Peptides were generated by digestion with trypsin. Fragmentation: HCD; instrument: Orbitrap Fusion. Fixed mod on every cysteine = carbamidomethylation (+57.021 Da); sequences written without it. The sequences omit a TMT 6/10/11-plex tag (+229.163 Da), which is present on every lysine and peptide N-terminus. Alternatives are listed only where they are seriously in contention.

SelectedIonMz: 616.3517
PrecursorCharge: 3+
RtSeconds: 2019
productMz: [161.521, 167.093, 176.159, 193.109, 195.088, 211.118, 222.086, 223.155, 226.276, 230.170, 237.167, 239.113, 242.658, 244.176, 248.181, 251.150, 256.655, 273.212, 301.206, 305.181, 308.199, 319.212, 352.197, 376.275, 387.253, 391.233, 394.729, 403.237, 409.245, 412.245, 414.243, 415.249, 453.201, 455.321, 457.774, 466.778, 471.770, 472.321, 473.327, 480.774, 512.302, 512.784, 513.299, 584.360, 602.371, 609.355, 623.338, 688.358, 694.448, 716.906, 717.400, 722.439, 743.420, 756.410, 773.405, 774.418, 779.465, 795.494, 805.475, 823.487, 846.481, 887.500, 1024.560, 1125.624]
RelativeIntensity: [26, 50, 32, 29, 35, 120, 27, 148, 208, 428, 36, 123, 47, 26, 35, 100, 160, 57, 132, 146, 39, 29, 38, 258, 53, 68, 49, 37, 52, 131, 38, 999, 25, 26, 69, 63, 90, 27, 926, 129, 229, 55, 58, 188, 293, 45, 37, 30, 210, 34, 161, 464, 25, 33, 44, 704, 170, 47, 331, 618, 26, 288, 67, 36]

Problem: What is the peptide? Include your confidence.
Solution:
1. ANPPITHLGDEPK 99%

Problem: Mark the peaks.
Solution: b2 (415.249), y2 (473.327), y5 (774.418), b6 (823.487), b5 (722.439), whole tag (230.170), b6-H2O (805.475), y3 (602.371), y6 (887.500), y1 (376.275), b3 (512.302), a5 (694.448), y3-H2O (584.360), y4 (717.400), int(HL-CO) (223.155), b1 (301.206), b7++ (480.774), int(TH) (239.113), int(TH-CO) (211.118), int(HL) (251.150), b7-H2O++ (471.770), y7 (1024.560), a1 (273.212), y7++ (512.784), a2 (387.253), int(PPIT) (409.245), a6 (795.494), b4 (609.355), int(PPI) (308.199), int(ITH) (352.197), b10++ (623.338), y2++ (237.167), y11++ (716.906), y5-H2O (756.410), y2-H2O (455.321)